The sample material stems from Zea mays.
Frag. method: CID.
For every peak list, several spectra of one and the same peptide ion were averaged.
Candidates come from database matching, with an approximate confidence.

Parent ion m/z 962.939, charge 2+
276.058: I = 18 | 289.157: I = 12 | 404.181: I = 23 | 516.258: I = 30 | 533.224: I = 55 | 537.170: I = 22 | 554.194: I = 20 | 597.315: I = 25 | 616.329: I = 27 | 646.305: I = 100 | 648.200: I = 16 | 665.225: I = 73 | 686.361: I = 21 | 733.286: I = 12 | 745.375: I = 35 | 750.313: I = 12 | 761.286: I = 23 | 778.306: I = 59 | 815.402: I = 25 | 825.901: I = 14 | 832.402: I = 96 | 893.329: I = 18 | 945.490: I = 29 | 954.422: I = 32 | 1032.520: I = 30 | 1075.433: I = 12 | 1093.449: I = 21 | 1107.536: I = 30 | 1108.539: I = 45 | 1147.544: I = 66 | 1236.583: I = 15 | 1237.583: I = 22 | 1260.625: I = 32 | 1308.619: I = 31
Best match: DC(cam)FNQIDSLSVLEDNR
Conf.: 0.99
Formula: C79H125N23O31S; Theoretical neutral mass: 1923.8633 Da; Explained intensity: 71%; Backbone bonds with an ion: 12 of 15; Residues whose order the peaks leave open: D1-C2, F3-N4, N15-R16
Explained peaks: 646.305 [y5]; 832.402 [y7]; 665.225 [b5]; 1147.544 [y10]; 778.306 [b6]; 533.224 [y4]; 745.375 [y6]; 954.422 [parent-NH3 2+]; 1260.625 [y11]; 1032.520 [y9]; 945.490 [y8]; 761.286 [b6-NH3]; 404.181 [y3]; 537.170 [b4]; 1093.449 [b9]; 276.058 [b2]; 893.329 [b7]; 648.200 [b5-NH3]; 750.313 [a6]; 289.157 [y2]; 1075.433 [b9-H2O]